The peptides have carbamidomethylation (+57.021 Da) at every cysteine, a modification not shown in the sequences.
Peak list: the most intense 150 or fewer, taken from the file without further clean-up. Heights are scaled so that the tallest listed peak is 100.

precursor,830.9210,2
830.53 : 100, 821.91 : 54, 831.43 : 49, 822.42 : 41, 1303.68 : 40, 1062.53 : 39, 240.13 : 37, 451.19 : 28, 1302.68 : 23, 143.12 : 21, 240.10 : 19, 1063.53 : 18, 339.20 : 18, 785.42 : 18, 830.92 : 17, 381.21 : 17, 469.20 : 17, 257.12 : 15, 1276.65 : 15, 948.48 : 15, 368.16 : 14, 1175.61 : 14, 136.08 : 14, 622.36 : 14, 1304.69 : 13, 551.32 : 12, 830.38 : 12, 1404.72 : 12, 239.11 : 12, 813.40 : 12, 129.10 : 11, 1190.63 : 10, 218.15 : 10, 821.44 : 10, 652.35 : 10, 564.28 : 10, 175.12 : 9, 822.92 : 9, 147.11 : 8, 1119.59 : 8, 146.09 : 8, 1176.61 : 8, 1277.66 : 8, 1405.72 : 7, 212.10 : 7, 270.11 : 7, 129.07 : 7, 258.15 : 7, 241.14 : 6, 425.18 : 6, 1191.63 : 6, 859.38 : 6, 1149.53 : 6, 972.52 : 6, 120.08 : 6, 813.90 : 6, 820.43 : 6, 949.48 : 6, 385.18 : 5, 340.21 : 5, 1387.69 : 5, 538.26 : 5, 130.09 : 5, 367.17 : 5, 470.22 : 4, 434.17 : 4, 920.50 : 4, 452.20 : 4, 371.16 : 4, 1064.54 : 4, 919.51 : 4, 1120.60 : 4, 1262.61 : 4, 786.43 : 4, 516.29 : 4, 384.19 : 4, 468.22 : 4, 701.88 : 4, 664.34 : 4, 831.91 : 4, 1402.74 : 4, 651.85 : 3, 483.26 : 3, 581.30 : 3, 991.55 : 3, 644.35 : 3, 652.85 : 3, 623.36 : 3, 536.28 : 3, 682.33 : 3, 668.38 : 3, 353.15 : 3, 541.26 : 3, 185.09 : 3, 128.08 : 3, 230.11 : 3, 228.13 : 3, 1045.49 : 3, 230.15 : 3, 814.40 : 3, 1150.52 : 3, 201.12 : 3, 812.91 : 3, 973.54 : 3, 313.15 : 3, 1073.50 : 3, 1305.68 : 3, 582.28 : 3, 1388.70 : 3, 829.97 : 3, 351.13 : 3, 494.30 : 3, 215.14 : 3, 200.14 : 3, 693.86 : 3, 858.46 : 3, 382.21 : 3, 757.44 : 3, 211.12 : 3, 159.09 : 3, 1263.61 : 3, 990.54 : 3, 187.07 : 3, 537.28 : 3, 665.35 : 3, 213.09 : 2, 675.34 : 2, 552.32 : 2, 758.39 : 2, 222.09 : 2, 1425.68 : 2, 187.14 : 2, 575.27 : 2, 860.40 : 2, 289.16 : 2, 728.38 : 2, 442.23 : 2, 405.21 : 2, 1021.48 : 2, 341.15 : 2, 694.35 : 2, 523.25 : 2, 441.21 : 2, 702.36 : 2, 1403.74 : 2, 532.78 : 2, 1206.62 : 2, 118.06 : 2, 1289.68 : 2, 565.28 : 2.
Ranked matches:
1. QQQTINYYAGLYAK: 99%
Modified residues: none | Formula: C76H113N19O23 | Precursor neutral mass: 1659.827 Da | Cleavage: one end was not made by the enzyme | Stretches of unproven order: none
Peak identities: 129.07 = int AG | 129.10 = y1-H2O | 130.09 = y1-NH3 | 136.08 = imm. Y | 147.11 = y1 | 187.14 = int TI-CO | 200.14 = y2-H2O | 201.12 = y2-NH3 | 212.10 = int QT-H2O | 215.14 = int TI | 218.15 = y2 | 228.13 = int IN | 230.11 = int QT | 239.11 = b2-H2O | 240.10 = b2-NH3 | 257.12 = b2 | 367.17 = b3-H2O | 368.16 = b3-NH3 | 381.21 = y3 | 382.21 = y3+i | 385.18 = b3 | 405.21 = int YAGL | 468.22 = b4-H2O | 469.20 = b4-NH3 | 494.30 = y4 | 523.25 = y9-NH3^2 | 551.32 = y5 | 552.32 = y5+i | 581.30 = b5-H2O | 582.28 = b5-NH3 | 622.36 = y6 | 623.36 = y6+i | 693.86 = y12-H2O^2 | 694.35 = y12-H2O^2+i | 785.42 = y7 | 786.43 = y7+i | 821.91 = precursor-H2O^2 | 822.42 = precursor-H2O^2+i | 822.92 = precursor-H2O^2+2i | 830.92 = precursor^2 | 948.48 = y8 | 949.48 = y8+i | 1021.48 = b8-H2O | 1045.49 = y9-NH3 | 1062.53 = y9 | 1063.53 = y9+i | 1064.54 = y9+2i | 1149.53 = b10-H2O | 1150.52 = b10-NH3 | 1175.61 = y10 | 1176.61 = y10+i | 1262.61 = b11-H2O | 1263.61 = b11-H2O+i | 1276.65 = y11 | 1277.66 = y11+i | 1387.69 = y12-NH3 | 1388.70 = y12-NH3+i | 1404.72 = y12 | 1405.72 = y12+i | 1425.68 = b12-H2O

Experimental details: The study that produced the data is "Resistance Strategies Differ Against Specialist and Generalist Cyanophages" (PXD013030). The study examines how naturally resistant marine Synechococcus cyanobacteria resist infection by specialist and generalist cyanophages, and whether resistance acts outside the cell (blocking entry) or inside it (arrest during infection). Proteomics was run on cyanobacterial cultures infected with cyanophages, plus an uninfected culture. Sample details: organism: Synechococcus; treatment: cyanophage infection. Protein cleavage by trypsin. MS/MS on Q Exactive, fragmentation by HCD.